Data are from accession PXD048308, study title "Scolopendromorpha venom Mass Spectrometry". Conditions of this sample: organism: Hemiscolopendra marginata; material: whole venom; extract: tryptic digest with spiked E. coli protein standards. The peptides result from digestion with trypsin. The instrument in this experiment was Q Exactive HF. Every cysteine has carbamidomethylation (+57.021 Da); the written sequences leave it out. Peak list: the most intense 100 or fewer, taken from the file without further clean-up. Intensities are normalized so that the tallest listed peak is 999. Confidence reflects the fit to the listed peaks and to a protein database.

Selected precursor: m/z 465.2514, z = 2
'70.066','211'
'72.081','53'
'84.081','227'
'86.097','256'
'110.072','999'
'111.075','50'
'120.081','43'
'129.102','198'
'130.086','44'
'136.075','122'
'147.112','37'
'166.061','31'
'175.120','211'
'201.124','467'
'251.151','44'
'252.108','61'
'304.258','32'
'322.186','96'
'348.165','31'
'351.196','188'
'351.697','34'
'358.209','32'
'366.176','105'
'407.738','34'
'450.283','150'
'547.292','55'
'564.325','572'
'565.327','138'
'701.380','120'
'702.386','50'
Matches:
#1 DLHNKFR, 50%
#2 DIHNKFR, 50%
Observed mass: 928.488 Da
Fragment annotation under the best match:
175.120 y1
322.186 y2
450.283 y3
564.325 y4
701.380 y5
351.196 y5^2
407.738 y6^2
366.176 b3
348.165 b3-18
201.124 a2
251.151 internal LH
252.108 internal HN
84.081 immonium K-17
86.097 immonium L/I
110.072 immonium H
120.081 immonium F
111.075 immonium H iso1
351.697 y5^2 iso1
565.327 y4 iso1
702.386 y5 iso1